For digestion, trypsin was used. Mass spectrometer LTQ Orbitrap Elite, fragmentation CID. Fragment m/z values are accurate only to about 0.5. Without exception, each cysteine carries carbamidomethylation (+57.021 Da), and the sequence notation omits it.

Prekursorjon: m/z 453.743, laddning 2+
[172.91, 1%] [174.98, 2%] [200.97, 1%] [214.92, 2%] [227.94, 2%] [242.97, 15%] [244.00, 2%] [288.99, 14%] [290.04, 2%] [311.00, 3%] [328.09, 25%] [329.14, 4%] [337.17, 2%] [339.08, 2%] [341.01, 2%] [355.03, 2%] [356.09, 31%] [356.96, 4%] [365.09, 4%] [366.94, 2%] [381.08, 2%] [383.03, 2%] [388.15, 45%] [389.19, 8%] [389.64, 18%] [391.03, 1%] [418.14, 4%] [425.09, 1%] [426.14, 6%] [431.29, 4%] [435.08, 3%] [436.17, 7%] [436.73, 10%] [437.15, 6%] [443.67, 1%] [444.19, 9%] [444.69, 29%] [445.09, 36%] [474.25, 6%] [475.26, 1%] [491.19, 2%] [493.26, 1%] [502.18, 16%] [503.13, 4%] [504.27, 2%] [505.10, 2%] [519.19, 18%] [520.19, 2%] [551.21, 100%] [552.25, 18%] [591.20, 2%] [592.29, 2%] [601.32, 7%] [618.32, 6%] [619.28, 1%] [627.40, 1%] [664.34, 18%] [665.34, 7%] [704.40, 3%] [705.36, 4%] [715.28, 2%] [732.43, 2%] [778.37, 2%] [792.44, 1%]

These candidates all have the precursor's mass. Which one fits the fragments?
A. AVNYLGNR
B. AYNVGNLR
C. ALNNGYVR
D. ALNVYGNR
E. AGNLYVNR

E.

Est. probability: 0.99
Identified fragments:
242.97,b3
288.99,y2
328.09,a4
356.09,b4
356.96,b4 13C
388.15,y3
389.19,y3 13C
389.64,y6++
418.14,y7++
445.09,parent-H2O++
502.18,b5-NH3
503.13,b5-NH3 13C
519.19,b5
520.19,b5 13C
551.21,y4
552.25,y4 13C
601.32,b6-NH3
618.32,b6
619.28,b6 13C
664.34,y5
665.34,y5 13C
778.37,y6